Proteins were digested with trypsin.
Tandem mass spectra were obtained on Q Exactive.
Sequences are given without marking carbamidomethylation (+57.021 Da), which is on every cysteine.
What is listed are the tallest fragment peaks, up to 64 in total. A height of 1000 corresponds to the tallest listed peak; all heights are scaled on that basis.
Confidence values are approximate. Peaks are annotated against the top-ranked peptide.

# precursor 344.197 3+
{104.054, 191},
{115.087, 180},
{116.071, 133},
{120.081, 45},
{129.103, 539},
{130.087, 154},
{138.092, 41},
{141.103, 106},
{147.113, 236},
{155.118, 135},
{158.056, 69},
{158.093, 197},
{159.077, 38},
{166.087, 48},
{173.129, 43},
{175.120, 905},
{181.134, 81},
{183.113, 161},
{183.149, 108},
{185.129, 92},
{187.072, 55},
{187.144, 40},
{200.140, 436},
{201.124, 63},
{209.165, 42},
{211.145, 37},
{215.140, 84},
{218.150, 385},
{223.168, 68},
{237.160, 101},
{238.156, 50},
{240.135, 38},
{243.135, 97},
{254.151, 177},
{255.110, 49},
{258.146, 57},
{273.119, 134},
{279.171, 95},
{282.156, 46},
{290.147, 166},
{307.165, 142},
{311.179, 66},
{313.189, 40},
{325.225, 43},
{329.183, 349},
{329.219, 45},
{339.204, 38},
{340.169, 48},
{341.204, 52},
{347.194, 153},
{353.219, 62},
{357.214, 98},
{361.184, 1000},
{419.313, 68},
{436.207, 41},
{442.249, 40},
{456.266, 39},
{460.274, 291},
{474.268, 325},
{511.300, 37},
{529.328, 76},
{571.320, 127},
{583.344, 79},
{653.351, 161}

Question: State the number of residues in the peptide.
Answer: It contains 9 residues.

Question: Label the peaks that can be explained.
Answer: 175.120 (y1) | 290.147 (y2) | 361.184 (y3) | 474.268 (y4) | 571.320 (y5) | 158.093 (y1-NH3) | 273.119 (y2-NH3) | 341.204 (b3-H2O) | 442.249 (b4-H2O) | 329.219 (int(KVT)) | 104.054 (imm M)

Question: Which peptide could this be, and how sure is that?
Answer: MKVTPLADR
Certainty: very strong, 99%

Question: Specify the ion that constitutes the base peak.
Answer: That's y3 at m/z 361.184, in other words the last 3 residues (ADR), charge 1+.

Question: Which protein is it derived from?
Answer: Co-chaperonin GroES (groS, A0A0B7H2J8, Treponema phagedenis), residues 1 to 9.

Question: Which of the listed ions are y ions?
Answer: y1, y2, y3, y4 and y5.

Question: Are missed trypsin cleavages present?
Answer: 1 found, after K2.